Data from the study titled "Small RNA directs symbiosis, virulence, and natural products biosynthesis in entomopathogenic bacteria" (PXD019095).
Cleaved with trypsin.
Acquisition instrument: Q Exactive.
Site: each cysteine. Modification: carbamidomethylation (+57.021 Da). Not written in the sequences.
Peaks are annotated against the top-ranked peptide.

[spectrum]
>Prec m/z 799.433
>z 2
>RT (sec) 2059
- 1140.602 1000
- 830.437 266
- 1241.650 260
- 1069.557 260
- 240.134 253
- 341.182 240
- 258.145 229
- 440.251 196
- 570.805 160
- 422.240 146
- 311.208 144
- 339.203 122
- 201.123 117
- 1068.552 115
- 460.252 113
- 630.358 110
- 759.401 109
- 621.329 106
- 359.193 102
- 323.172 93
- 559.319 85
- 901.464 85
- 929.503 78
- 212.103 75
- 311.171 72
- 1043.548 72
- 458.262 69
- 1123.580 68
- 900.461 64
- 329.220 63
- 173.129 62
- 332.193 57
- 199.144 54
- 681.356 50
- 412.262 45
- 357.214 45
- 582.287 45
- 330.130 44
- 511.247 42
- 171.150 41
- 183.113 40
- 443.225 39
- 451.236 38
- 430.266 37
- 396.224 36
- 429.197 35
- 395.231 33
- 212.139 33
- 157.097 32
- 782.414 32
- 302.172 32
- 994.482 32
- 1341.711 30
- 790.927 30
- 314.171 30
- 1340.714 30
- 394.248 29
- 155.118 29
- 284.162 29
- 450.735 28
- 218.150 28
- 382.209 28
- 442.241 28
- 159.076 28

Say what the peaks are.
218.150 = y2, 332.193 = y3, 460.252 = y4, 559.319 = y5, 630.358 = y6, 759.401 = y7, 830.437 = y8, 929.503 = y9, 1043.548 = y10, 1140.602 = y11, 570.805 = y11 2+, 1241.650 = y12, 621.329 = y12 2+, 1340.714 = y13, 157.097 = b2, 258.145 = b3, 357.214 = b4, 458.262 = b5, 201.123 = y2-NH3, 442.241 = y4-H2O, 443.225 = y4-NH3, 1123.580 = y11-NH3, 240.134 = b3-H2O, 339.203 = b4-H2O, 440.251 = b5-H2O, 329.220 = a4, 430.266 = a5, 159.076 = internal-GT, 212.103 = internal-PN, 284.162 = internal-TVT-H2O, 302.172 = internal-TVT, 311.171 = internal-PNV, 359.193 = internal-GTVT, 382.209 = internal-PNVA, 511.247 = internal-PNVAE, 582.287 = internal-PNVAEA, 1341.711 = y13 isotope

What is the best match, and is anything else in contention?
VGTVTPNVAEAVQNAK
Match probability: 99%